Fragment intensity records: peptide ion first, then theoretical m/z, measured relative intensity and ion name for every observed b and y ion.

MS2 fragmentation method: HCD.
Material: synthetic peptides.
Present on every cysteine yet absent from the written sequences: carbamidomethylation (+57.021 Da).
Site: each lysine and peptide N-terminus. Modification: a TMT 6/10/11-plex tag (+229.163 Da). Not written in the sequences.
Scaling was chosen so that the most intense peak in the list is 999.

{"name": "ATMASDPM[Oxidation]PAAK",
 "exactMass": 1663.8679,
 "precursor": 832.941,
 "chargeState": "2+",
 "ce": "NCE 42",
 "mz": [301.2073, 376.2757, 402.2550, 447.3128, 518.3500, 533.2955, 604.3326, 615.4027, 691.3646, 806.3915, 859.4909, 903.4443],
 "ab": [460, 519, 519, 430, 110, 430, 380, 879, 160, 999, 50, 60],
 "label": ["b1", "y1", "b2", "y2", "y3", "b3", "b4", "y4", "b5", "b6", "y6", "b7"]}

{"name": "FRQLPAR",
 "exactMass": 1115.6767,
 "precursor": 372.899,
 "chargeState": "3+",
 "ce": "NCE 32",
 "mz": [172.1080, 175.1190, 246.1561, 267.1735, 331.2028, 343.2088, 370.7299, 377.2386, 387.7448, 436.2712, 456.2929, 471.7898, 533.3397, 584.3515],
 "ab": [130, 559, 150, 300, 220, 999, 40, 130, 330, 190, 200, 210, 170, 170],
 "label": ["y3²⁺", "y1", "y2", "b2²⁺", "b3²⁺", "y3", "y6²⁺", "b1", "b4²⁺", "b5²⁺", "y4", "b6²⁺", "b2", "y5"]}

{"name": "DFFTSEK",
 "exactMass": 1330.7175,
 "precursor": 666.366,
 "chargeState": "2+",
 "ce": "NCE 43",
 "mz": [345.1971, 376.2757, 492.2656, 505.3183, 592.3503, 639.3340, 693.3980, 740.3817, 827.4137, 840.4664, 956.4563, 987.5349],
 "ab": [999, 320, 330, 90, 130, 180, 110, 80, 40, 50, 30, 40],
 "label": ["b1", "y1", "b2", "y2", "y3", "b3", "y4", "b4", "b5", "y5", "b6", "y6"]}